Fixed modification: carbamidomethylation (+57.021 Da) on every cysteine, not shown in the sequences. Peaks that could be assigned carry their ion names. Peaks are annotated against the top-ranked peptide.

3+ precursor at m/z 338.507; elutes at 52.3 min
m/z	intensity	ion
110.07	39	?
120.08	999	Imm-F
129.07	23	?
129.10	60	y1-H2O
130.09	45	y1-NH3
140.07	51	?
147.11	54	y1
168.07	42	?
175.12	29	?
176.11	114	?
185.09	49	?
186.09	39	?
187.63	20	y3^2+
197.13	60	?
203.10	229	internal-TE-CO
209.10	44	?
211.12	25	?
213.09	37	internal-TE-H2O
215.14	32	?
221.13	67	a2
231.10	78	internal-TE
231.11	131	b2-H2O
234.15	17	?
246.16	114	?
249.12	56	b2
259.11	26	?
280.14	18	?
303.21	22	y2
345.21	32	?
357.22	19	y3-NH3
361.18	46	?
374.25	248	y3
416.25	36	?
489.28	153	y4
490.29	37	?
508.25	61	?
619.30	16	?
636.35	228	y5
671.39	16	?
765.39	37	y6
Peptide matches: {"FTEFDARK": "99%"}
Monoisotopic mass: 1012.4978 Da; Bonds covered: 6 of 7; Measured neutral mass: 1012.499 Da

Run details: Sample from Homo sapiens. Sample conditions: strain: HEK293T; material: cells; method: Q Exactive, data-dependent MS/MS. The proteins were cleaved with trypsin. Fragmentation used: HCD.